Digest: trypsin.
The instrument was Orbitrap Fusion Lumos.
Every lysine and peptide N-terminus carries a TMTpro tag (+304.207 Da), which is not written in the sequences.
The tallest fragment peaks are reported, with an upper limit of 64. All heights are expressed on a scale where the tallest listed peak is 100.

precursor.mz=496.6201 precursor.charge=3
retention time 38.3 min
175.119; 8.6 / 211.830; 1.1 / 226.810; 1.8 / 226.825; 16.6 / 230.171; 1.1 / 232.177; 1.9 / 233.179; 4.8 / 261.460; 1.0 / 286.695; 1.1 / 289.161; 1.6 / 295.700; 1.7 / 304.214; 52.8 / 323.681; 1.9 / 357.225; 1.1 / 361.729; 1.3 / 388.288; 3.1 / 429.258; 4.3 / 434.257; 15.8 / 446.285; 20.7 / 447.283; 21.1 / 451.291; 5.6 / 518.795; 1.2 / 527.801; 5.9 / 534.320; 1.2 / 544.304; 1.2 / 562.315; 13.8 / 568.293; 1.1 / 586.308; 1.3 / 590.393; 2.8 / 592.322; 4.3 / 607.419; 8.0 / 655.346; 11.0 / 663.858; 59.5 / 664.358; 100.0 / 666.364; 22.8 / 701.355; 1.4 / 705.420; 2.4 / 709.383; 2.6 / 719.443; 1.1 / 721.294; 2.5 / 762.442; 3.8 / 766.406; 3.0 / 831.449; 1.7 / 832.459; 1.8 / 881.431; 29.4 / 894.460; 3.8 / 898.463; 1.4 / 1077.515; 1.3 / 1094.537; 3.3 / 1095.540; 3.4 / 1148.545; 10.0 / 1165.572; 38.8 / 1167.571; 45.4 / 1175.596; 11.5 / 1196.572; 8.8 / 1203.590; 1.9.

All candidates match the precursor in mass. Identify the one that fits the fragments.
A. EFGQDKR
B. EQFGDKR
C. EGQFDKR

B

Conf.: 99%
Peak labels: 175.119 y1, 295.700 y2-NH3^2+, 304.214 y2^2+, 361.729 y3^2+, 434.257 b1, 518.795 y6-H2O^2+, 527.801 y6^2+, 534.320 a2, 544.304 b2-H2O, 562.315 b2, 590.393 y2-NH3, 607.419 y2, 705.420 y3-NH3, 709.383 b3, 762.442 y4-NH3, 766.406 b4, 881.431 b5